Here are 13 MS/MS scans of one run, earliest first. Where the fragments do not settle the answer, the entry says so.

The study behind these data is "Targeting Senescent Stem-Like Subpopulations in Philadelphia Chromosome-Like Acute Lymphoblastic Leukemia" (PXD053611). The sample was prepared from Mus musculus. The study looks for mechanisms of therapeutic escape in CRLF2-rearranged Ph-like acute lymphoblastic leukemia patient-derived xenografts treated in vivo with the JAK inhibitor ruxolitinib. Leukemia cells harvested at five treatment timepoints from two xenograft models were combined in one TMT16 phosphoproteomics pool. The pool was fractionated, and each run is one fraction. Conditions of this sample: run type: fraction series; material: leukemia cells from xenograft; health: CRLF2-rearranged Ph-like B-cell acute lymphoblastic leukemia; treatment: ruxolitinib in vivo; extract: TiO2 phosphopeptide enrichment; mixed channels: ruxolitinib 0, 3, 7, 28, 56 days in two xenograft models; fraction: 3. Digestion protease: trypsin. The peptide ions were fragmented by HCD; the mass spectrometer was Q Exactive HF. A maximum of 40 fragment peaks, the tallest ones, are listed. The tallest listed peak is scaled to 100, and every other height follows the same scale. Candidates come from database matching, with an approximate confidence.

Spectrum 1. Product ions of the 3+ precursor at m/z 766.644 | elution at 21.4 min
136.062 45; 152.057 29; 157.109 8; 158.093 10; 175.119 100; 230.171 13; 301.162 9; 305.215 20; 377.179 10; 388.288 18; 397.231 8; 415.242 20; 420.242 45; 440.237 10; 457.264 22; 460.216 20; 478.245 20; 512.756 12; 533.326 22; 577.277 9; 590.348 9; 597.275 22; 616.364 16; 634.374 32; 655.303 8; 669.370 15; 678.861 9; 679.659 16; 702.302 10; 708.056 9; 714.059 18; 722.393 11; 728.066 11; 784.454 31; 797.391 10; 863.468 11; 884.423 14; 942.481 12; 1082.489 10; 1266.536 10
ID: [TMTpro]-DLTHS[Phospho]DSESS[Phospho]LHM[Oxidation]SDR isolated at M+1
ID confidence: unlikely
Other candidates: [TMTpro]-DLTHS[Phospho]DSES[Phospho]SLHM[Oxidation]SDR isolated at M+1, unlikely; [TMTpro]-DLTHS[Phospho]DS[Phospho]ESSLHM[Oxidation]SDR isolated at M+1, unlikely
Peak annotations for the leading candidate:
136.062 45 none; 152.057 29 none; 157.109 8 y1-H2O; 158.093 10 y1-NH3; 175.119 100 y1; 230.171 13 none; 301.162 9 none; 305.215 20 intact tag; 377.179 10 y3; 388.288 18 none; 397.231 8 none; 415.242 20 none; 420.242 45 b1; 440.237 10 none; 457.264 22 none; 460.216 20 y4-CH4SO; 478.245 20 b6-H3PO4++; 512.756 12 none; 533.326 22 b2; 577.277 9 none; 590.348 9 none; 597.275 22 y5-CH4SO; 616.364 16 b3-H2O; 634.374 32 b3; 655.303 8 none; 669.370 15 none; 678.861 9 none; 679.659 16 none; 702.302 10 none; 708.056 9 none; 714.059 18 none; 722.393 11 none; 728.066 11 none; 784.454 31 none; 797.391 10 none; 863.468 11 none; 884.423 14 none; 942.481 12 none; 1082.489 10 none; 1266.536 10 none

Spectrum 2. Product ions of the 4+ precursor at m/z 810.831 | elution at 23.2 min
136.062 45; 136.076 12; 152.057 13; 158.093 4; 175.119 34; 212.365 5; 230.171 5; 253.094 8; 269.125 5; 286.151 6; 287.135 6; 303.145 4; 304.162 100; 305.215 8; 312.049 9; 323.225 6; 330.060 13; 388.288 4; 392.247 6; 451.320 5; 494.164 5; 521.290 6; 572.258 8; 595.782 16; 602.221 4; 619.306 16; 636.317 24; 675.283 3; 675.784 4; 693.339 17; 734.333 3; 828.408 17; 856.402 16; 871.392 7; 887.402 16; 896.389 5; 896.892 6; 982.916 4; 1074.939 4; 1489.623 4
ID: [TMTpro]-SEDGYHS[Phospho]DGDYGEHDYRHDISDER isolated at M+2
ID confidence: confident
Elemental formula: C125[13C]7H186N37[15N]2O55P; Protein match: RNA-binding protein 5 (Rbm5, Q91YE7)
Peak annotations:
136.062 45 none; 136.076 12 immonium Y; 152.057 13 none; 158.093 4 y1-NH3; 175.119 34 y1; 212.365 5 none; 230.171 5 none; 253.094 8 internal HD; 269.125 5 none; 286.151 6 y2-H2O; 287.135 6 y2-NH3; 303.145 4 none; 304.162 100 y2; 305.215 8 intact tag; 312.049 9 none; 323.225 6 none; 330.060 13 none; 388.288 4 none; 392.247 6 b1; 451.320 5 none; 494.164 5 none; 521.290 6 b2; 572.258 8 internal HDYR; 595.782 16 y9++; 602.221 4 none; 619.306 16 y5; 636.317 24 b3; 675.283 3 b10-H3PO4++; 675.784 4 b10-H3PO4++ 13C; 693.339 17 b4; 734.333 3 y6; 828.408 17 a5; 856.402 16 b5; 871.392 7 y7; 887.402 16 none; 896.389 5 y14++; 896.892 6 y14++ 13C; 982.916 4 none; 1074.939 4 none; 1489.623 4 none

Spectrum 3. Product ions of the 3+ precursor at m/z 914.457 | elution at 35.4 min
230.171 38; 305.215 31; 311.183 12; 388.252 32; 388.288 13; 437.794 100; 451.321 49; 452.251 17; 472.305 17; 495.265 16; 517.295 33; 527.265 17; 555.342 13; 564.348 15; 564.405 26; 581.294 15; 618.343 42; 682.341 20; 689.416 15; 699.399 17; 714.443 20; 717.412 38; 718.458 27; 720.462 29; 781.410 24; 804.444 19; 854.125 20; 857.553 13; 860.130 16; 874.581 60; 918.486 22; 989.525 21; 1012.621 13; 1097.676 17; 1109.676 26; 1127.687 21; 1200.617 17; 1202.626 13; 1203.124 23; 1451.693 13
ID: [TMTpro]-M[Oxidation]ETVSNASSSSNPSS[Phospho]PGRIK[TMTpro] isolated at M+1
ID confidence: probable
Elemental formula: C97[13C]14H189N28[15N]4O43PS; Protein match: Sister chromatid cohesion protein PDS5 homolog B (Pds5b, Q4VA53)
Peak annotations:
230.171 38 none; 305.215 31 intact tag; 311.183 12 internal PGR; 388.252 32 none; 388.288 13 none; 437.794 100 y5++; 451.321 49 y1; 452.251 17 b1; 472.305 17 y6-H3PO4++; 495.265 16 none; 517.295 33 b2-CH4SO; 527.265 17 none; 555.342 13 none; 564.348 15 y8-H3PO4++; 564.405 26 y2; 581.294 15 b2; 618.343 42 b3-CH4SO; 682.341 20 b3; 689.416 15 none; 699.399 17 none; 714.443 20 none; 717.412 38 b4-CH4SO; 718.458 27 none; 720.462 29 none; 781.410 24 b4; 804.444 19 b5-CH4SO; 854.125 20 none; 857.553 13 y5-NH3; 860.130 16 none; 874.581 60 y5; 918.486 22 b6-CH4SO; 989.525 21 b7-CH4SO; 1012.621 13 none; 1097.676 17 none; 1109.676 26 none; 1127.687 21 y8-H3PO4; 1200.617 17 none; 1202.626 13 none; 1203.124 23 none; 1451.693 13 b12-CH4SO

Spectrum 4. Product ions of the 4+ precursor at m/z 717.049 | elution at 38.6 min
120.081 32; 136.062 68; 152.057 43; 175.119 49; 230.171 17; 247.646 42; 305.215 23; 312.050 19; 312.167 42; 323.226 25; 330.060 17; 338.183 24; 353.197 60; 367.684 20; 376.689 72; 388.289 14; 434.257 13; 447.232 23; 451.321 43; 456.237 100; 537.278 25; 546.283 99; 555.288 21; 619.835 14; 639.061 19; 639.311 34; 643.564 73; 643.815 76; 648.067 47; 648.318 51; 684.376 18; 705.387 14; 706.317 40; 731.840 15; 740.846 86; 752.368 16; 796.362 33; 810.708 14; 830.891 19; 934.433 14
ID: [TMTpro]-ERDHS[Phospho]PT[Phospho]PS[Phospho]VFNSDEERYR
ID confidence: possible
Other candidates: [TMTpro]-ERDHS[Phospho]PT[Phospho]PSVFNS[Phospho]DEERYR, possible; [TMTpro]-ERDHS[Phospho]PTPS[Phospho]VFNS[Phospho]DEERYR, unlikely
Protein match: Pre-mRNA 3'-end-processing factor FIP1 (Fip1l1, Q9D824)
Peak annotations for the leading candidate:
120.081 32 immonium F; 136.062 68 none; 152.057 43 none; 175.119 49 y1; 230.171 17 none; 247.646 42 y3++; 305.215 23 intact tag; 312.050 19 none; 312.167 42 y4++; 323.226 25 none; 330.060 17 none; 338.183 24 y2; 353.197 60 b3++; 367.684 20 y5-H2O++; 376.689 72 y5++; 388.289 14 none; 434.257 13 b1; 447.232 23 none; 451.321 43 none; 456.237 100 b5-H3PO4++; 537.278 25 none; 546.283 99 none; 555.288 21 none; 619.835 14 none; 639.061 19 none; 639.311 34 none; 643.564 73 none; 643.815 76 none; 648.067 47 none; 648.318 51 none; 684.376 18 none; 705.387 14 b3; 706.317 40 none; 731.840 15 none; 740.846 86 y12-H3PO4++; 752.368 16 y5; 796.362 33 none; 810.708 14 none; 830.891 19 none; 934.433 14 none

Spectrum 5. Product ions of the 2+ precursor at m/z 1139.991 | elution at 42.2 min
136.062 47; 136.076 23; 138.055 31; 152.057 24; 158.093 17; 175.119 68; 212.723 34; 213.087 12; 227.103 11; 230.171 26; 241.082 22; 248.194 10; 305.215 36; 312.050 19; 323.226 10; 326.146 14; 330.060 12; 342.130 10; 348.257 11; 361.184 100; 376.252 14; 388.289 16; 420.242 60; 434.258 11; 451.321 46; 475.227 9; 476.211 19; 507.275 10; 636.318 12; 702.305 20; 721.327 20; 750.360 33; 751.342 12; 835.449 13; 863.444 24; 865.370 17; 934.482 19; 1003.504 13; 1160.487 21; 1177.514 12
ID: [TMTpro]-DSEDLAS[Phospho]PSEYPENGER
ID confidence: confident
Elemental formula: C85[13C]7H141N22[15N]2O41P; Protein match: Nuclear pore complex protein Nup98-Nup96 (Nup98, Q6PFD9)
Peak annotations:
136.062 47 none; 136.076 23 immonium Y; 138.055 31 none; 152.057 24 none; 158.093 17 y1-NH3; 175.119 68 y1; 212.723 34 none; 213.087 12 none; 227.103 11 none; 230.171 26 none; 241.082 22 none; 248.194 10 none; 305.215 36 intact tag; 312.050 19 none; 323.226 10 none; 326.146 14 none; 330.060 12 none; 342.130 10 none; 348.257 11 none; 361.184 100 y3; 376.252 14 none; 388.289 16 none; 420.242 60 b1; 434.258 11 none; 451.321 46 none; 475.227 9 y4; 476.211 19 none; 507.275 10 b2; 636.318 12 b3; 702.305 20 none; 721.327 20 none; 750.360 33 none; 751.342 12 b4; 835.449 13 none; 863.444 24 none; 865.370 17 none; 934.482 19 none; 1003.504 13 none; 1160.487 21 y10-NH3; 1177.514 12 y10

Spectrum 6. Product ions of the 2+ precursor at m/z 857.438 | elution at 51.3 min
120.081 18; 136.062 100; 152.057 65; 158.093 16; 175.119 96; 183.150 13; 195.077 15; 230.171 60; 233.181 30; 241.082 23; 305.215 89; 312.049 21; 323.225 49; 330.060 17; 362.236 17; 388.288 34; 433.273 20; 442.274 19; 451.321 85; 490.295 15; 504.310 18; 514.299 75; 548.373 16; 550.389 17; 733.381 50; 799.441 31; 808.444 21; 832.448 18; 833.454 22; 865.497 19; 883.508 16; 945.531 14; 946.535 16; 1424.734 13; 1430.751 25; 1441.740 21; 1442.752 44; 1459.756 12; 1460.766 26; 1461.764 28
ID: [TMTpro]-GQQDVLSS[Phospho]PLER isolated at M+1
ID confidence: likely
Other candidates: [TMTpro]-GQQDVLS[Phospho]SPLER isolated at M+1, unlikely
Protein match: Condensin complex subunit 2 (Ncaph, Q8C156)
Peak annotations for the leading candidate:
120.081 18 none; 136.062 100 none; 152.057 65 none; 158.093 16 y1-NH3; 175.119 96 y1; 183.150 13 none; 195.077 15 none; 230.171 60 none; 233.181 30 none; 241.082 23 none; 305.215 89 intact tag; 312.049 21 none; 323.225 49 none; 330.060 17 none; 362.236 17 b1; 388.288 34 none; 433.273 20 none; 442.274 19 none; 451.321 85 none; 490.295 15 b2; 504.310 18 none; 514.299 75 y4; 548.373 16 none; 550.389 17 none; 733.381 50 b4; 799.441 31 none; 808.444 21 none; 832.448 18 b5; 833.454 22 b5 13C; 865.497 19 none; 883.508 16 none; 945.531 14 b6; 946.535 16 b6 13C; 1424.734 13 none; 1430.751 25 none; 1441.740 21 none; 1442.752 44 none; 1459.756 12 none; 1460.766 26 none; 1461.764 28 none

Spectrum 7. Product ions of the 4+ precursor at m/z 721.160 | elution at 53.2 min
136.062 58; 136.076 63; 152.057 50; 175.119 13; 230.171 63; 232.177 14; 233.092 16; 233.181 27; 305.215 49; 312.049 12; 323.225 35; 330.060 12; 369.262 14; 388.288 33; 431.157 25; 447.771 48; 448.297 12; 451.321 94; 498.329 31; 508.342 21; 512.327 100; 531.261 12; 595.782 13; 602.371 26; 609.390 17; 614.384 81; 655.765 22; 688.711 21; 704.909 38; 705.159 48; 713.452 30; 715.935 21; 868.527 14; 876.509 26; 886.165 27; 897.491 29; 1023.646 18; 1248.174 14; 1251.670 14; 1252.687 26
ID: [TMTpro]-K[TMTpro]TGQPM[Oxidation]INLYTDRETGK[TMTpro] isolated at M+1
ID confidence: probable
Other candidates: [TMTpro]-K[TMTpro]TGQP[Oxidation]MINLYTDRETGK[TMTpro] isolated at M+1, unlikely
Elemental formula: C107[13C]21H213N27[15N]6O38S
Peak annotations for the leading candidate:
136.062 58 none; 136.076 63 immonium Y; 152.057 50 none; 175.119 13 none; 230.171 63 none; 232.177 14 none; 233.092 16 none; 233.181 27 none; 305.215 49 intact tag; 312.049 12 none; 323.225 35 none; 330.060 12 none; 369.262 14 b1++; 388.288 33 none; 431.157 25 none; 447.771 48 y5++; 448.297 12 b3++; 451.321 94 y1; 498.329 31 none; 508.342 21 y2; 512.327 100 b4++; 531.261 12 none; 595.782 13 none; 602.371 26 none; 609.390 17 y3; 614.384 81 none; 655.765 22 none; 688.711 21 none; 704.909 38 precursor-CH4SO++++; 705.159 48 precursor-CH4SO++++ 13C; 713.452 30 none; 715.935 21 none; 868.527 14 none; 876.509 26 none; 886.165 27 none; 897.491 29 none; 1023.646 18 b4; 1248.174 14 none; 1251.670 14 none; 1252.687 26 none

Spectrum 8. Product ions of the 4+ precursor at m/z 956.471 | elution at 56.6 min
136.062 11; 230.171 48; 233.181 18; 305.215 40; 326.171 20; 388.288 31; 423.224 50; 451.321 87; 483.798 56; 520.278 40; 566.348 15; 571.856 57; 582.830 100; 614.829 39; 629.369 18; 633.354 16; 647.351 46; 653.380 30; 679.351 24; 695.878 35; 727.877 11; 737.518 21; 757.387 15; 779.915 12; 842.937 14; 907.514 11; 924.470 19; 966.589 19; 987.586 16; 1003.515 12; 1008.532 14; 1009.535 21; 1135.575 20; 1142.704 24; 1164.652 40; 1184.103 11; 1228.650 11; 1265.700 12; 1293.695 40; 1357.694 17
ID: [TMTpro]-K[TMTpro]NDM[Oxidation]DEPPPLDYGS[Phospho]GEDDGK[TMTpro]SDK[TMTpro] isolated at M+1
ID confidence: confident
Elemental formula: C135[13C]28H258N31[15N]8O60PS; Protein match: Chromodomain helicase DNA binding protein 3 (Chd3, B1AR17)
Peak annotations:
136.062 11 none; 230.171 48 none; 233.181 18 none; 305.215 40 intact tag; 326.171 20 internal PLD; 388.288 31 none; 423.224 50 internal PPLD; 451.321 87 y1; 483.798 56 b3++; 520.278 40 y9+++; 566.348 15 y2; 571.856 57 y5++; 582.830 100 none; 614.829 39 b5++; 629.369 18 y6++; 633.354 16 none; 647.351 46 none; 653.380 30 y3; 679.351 24 b6++; 695.878 35 none; 727.877 11 b7++; 737.518 21 b1; 757.387 15 none; 779.915 12 y9++; 842.937 14 y11-H3PO4++; 907.514 11 none; 924.470 19 y12-H3PO4++; 966.589 19 b3; 987.586 16 none; 1003.515 12 none; 1008.532 14 none; 1009.535 21 none; 1135.575 20 y16-H3PO4++; 1142.704 24 y5; 1164.652 40 b5-CH4SO; 1184.103 11 y17-H3PO4++; 1228.650 11 b5; 1265.700 12 none; 1293.695 40 b6-CH4SO; 1357.694 17 b6

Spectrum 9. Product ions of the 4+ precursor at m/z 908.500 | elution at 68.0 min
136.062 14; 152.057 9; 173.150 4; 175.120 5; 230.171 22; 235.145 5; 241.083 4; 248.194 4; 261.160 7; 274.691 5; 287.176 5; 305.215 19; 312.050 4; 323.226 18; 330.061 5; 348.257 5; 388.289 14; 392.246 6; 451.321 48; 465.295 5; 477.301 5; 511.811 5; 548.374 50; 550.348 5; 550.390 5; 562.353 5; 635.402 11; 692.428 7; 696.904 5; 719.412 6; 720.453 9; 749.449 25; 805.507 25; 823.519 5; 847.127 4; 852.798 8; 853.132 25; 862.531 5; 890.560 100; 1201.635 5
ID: [TMTpro]-SK[TMTpro]ES[Phospho]LQEAGK[TMTpro]SDANTDLIGGSPK[TMTpro] isolated at M+2
ID confidence: probable
Elemental formula: C128[13C]28H263N32[15N]8O54P; Protein match: Monocarboxylate transporter 1 (Slc16a1, P53986)
Peak annotations:
136.062 14 none; 152.057 9 none; 173.150 4 none; 175.120 5 none; 230.171 22 none; 235.145 5 none; 241.083 4 none; 248.194 4 none; 261.160 7 none; 274.691 5 y2++; 287.176 5 none; 305.215 19 intact tag; 312.050 4 none; 323.226 18 none; 330.061 5 none; 348.257 5 none; 388.289 14 none; 392.246 6 b1; 451.321 48 y1; 465.295 5 none; 477.301 5 b3++; 511.811 5 b4-H3PO4++; 548.374 50 y2; 550.348 5 none; 550.390 5 none; 562.353 5 none; 635.402 11 y3; 692.428 7 y4; 696.904 5 b7-H3PO4++; 719.412 6 none; 720.453 9 none; 749.449 25 y5; 805.507 25 none; 823.519 5 none; 847.127 4 none; 852.798 8 none; 853.132 25 none; 862.531 5 y6; 890.560 100 none; 1201.635 5 none

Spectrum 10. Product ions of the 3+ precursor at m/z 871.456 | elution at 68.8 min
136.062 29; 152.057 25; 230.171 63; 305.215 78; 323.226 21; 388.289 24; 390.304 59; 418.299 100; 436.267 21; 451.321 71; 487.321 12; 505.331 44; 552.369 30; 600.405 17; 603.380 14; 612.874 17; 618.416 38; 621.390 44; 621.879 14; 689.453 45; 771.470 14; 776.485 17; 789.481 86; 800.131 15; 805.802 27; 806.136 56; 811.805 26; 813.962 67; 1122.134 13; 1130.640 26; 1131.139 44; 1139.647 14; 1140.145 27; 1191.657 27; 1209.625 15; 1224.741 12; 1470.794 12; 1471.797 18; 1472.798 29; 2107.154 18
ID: [TMTpro]-ISLASSQAEPVRT[Phospho]PAS[Phospho]TK[TMTpro] isolated at M+1
ID confidence: probable
Other candidates: [TMTpro]-ISLASS[Phospho]QAEPVRTPAS[Phospho]TK[TMTpro] isolated at M+1, unlikely
Elemental formula: C94[13C]14H187N25[15N]4O40P2; Protein match: Proliferation marker protein Ki-67 (Mki67, E9PVX6)
Peak annotations for the leading candidate:
136.062 29 none; 152.057 25 none; 230.171 63 none; 305.215 78 intact tag; 323.226 21 none; 388.289 24 none; 390.304 59 a1; 418.299 100 b1; 436.267 21 none; 451.321 71 y1; 487.321 12 b2-H2O; 505.331 44 b2; 552.369 30 y2; 600.405 17 b3-H2O; 603.380 14 none; 612.874 17 none; 618.416 38 b3; 621.390 44 y3-H3PO4; 621.879 14 none; 689.453 45 b4; 771.470 14 none; 776.485 17 b5; 789.481 86 y5-H3PO4; 800.131 15 none; 805.802 27 none; 806.136 56 none; 811.805 26 none; 813.962 67 b13-H3PO4++; 1122.134 13 none; 1130.640 26 none; 1131.139 44 none; 1139.647 14 none; 1140.145 27 none; 1191.657 27 b9; 1209.625 15 none; 1224.741 12 none; 1470.794 12 none; 1471.797 18 none; 1472.798 29 none; 2107.154 18 none

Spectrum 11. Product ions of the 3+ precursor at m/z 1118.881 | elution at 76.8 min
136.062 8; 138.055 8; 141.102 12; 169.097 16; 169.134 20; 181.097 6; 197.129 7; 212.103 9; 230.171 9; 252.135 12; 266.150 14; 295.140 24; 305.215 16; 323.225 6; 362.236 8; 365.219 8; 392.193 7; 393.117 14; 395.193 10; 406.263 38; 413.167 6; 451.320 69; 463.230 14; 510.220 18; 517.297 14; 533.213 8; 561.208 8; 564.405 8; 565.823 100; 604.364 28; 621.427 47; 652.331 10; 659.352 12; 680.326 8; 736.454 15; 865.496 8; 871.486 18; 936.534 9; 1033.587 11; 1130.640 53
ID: [TMTpro]-TPTPST[Phospho]PGDTQPNT[Phospho]PAPVPPAEDGIK[TMTpro] isolated at M+1
ID confidence: possible
Other candidates: [TMTpro]-TPTPS[Phospho]TPGDTQPNT[Phospho]PAPVPPAEDGIK[TMTpro] isolated at M+1, unlikely; [TMTpro]-TPTPST[Phospho]PGDT[Phospho]QPNTPAPVPPAEDGIK[TMTpro] isolated at M+1, unlikely; [TMTpro]-TPTPS[Phospho]TPGDT[Phospho]QPNTPAPVPPAEDGIK[TMTpro] isolated at M+1, unlikely
Protein match: Chromodomain-helicase-DNA-binding protein 4 (Chd4, Q6PDQ2)
Peak annotations for the leading candidate:
136.062 8 none; 138.055 8 none; 141.102 12 internal PA-CO; 169.097 16 internal PA; 169.134 20 internal PV-CO; 181.097 6 none; 197.129 7 internal PV; 212.103 9 internal PN; 230.171 9 none; 252.135 12 none; 266.150 14 internal PAP; 295.140 24 none; 305.215 16 intact tag; 323.225 6 none; 362.236 8 none; 365.219 8 internal PAPV; 392.193 7 none; 393.117 14 internal PNT[Phospho]; 395.193 10 internal PPAE; 406.263 38 b1; 413.167 6 internal PAED; 451.320 69 y1; 463.230 14 none; 510.220 18 internal PPAED; 517.297 14 y7++; 533.213 8 none; 561.208 8 internal PNT[Phospho]PA; 564.405 8 y2; 565.823 100 y8++; 604.364 28 b3; 621.427 47 y3; 652.331 10 none; 659.352 12 none; 680.326 8 none; 736.454 15 y4; 865.496 8 y5; 871.486 18 b6-H3PO4; 936.534 9 y6; 1033.587 11 y7; 1130.640 53 y8

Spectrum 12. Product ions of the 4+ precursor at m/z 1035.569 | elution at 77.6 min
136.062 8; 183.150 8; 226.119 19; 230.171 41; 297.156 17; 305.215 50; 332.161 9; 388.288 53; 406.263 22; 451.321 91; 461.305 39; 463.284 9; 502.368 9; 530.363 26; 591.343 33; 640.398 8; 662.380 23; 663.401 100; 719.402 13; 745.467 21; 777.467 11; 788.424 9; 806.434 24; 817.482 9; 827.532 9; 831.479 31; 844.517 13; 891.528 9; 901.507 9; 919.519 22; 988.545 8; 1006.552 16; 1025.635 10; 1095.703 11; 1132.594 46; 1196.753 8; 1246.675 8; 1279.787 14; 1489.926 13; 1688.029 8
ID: [TMTpro]-TGQAGSLSGS[Phospho]PK[TMTpro]PFSPQAPTPIM[Oxidation]TK[TMTpro]PDK[TMTpro] isolated at M+1
ID confidence: probable
Elemental formula: C156[13C]28H302N37[15N]8O56PS; Protein match: Protein kinase C binding protein 1 (Zmynd8, Q80Y82)
Peak annotations:
136.062 8 none; 183.150 8 none; 226.119 19 internal PQ; 230.171 41 none; 297.156 17 internal PQA; 305.215 50 intact tag; 332.161 9 internal PFS; 388.288 53 none; 406.263 22 b1; 451.321 91 y1; 461.305 39 none; 463.284 9 b2; 502.368 9 internal PK[TMTpro]-CO; 530.363 26 internal PK[TMTpro]; 591.343 33 b3; 640.398 8 none; 662.380 23 b4; 663.401 100 y3; 719.402 13 b5; 745.467 21 y8-CH4SO++; 777.467 11 y8++; 788.424 9 b6-H2O; 806.434 24 b6; 817.482 9 none; 827.532 9 none; 831.479 31 b12-H3PO4++; 844.517 13 none; 891.528 9 a7; 901.507 9 b7-H2O; 919.519 22 b7; 988.545 8 b8-H2O; 1006.552 16 b8; 1025.635 10 none; 1095.703 11 y4; 1132.594 46 b10-H3PO4; 1196.753 8 y5; 1246.675 8 none; 1279.787 14 y6-CH4SO; 1489.926 13 y8-CH4SO; 1688.029 8 y10-CH4SO

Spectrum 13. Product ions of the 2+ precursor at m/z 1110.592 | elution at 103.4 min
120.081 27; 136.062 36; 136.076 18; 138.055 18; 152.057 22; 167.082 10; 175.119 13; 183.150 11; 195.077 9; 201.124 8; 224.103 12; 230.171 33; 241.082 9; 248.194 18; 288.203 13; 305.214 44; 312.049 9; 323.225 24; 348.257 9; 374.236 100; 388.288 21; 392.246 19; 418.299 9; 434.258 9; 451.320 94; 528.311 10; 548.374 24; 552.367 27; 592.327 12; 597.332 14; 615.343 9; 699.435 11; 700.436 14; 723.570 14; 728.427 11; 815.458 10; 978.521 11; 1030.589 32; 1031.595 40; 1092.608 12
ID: [TMTpro]-S[Phospho]PGSISYLPSFFTK[TMTpro] isolated at M+1
ID confidence: probable
Other candidates: [TMTpro]-SPGS[Phospho]ISYLPSFFTK[TMTpro] isolated at M+1, unlikely
Elemental formula: C89[13C]14H158N17[15N]4O30P; Protein match: Nuclear receptor corepressor 1 (Ncor1, Q60974)
Peak annotations for the leading candidate:
120.081 27 immonium F; 136.062 36 none; 136.076 18 immonium Y; 138.055 18 none; 152.057 22 none; 167.082 10 none; 175.119 13 none; 183.150 11 none; 195.077 9 none; 201.124 8 none; 224.103 12 none; 230.171 33 none; 241.082 9 none; 248.194 18 none; 288.203 13 none; 305.214 44 intact tag; 312.049 9 none; 323.225 24 none; 348.257 9 none; 374.236 100 none; 388.288 21 none; 392.246 19 none; 418.299 9 none; 434.258 9 none; 451.320 94 y1; 528.311 10 b3-H3PO4; 548.374 24 none; 552.367 27 y2; 592.327 12 none; 597.332 14 none; 615.343 9 b4-H3PO4; 699.435 11 y3; 700.436 14 y3 13C; 723.570 14 none; 728.427 11 b5-H3PO4; 815.458 10 b6-H3PO4; 978.521 11 b7-H3PO4; 1030.589 32 y6; 1031.595 40 y6 13C; 1092.608 12 none